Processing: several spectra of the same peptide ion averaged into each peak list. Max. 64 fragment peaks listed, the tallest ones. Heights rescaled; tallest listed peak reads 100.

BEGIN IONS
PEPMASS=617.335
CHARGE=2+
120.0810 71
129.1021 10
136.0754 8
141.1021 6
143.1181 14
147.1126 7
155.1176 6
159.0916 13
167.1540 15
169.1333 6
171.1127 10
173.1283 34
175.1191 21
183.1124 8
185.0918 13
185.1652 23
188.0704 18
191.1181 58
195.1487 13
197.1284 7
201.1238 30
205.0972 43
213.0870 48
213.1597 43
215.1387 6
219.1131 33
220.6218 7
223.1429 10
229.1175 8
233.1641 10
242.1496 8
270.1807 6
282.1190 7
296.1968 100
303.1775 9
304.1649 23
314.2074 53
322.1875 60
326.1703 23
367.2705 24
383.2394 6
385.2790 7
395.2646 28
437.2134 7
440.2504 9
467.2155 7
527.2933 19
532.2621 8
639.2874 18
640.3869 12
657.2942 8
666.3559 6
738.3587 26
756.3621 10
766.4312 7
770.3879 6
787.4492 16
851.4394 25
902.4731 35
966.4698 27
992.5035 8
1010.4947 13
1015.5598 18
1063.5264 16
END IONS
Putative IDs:
1) AFIDFLSGHVK	high
PTMs: none
Molecular formula: C59H88N14O15
Cleavages seen: 7 of 10
Peak annotations: imm F 120.0810, y1-H2O 129.1021, y1 147.1126, a2 191.1181, b2 219.1131, int. SGH 282.1190, y3 383.2394, y5 527.2933, y6 640.3869, y7 787.4492, b8 851.4394, y8 902.4731, y9 1015.5598

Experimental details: The origin of the sample is Escherichia coli. Frag. method: HCD.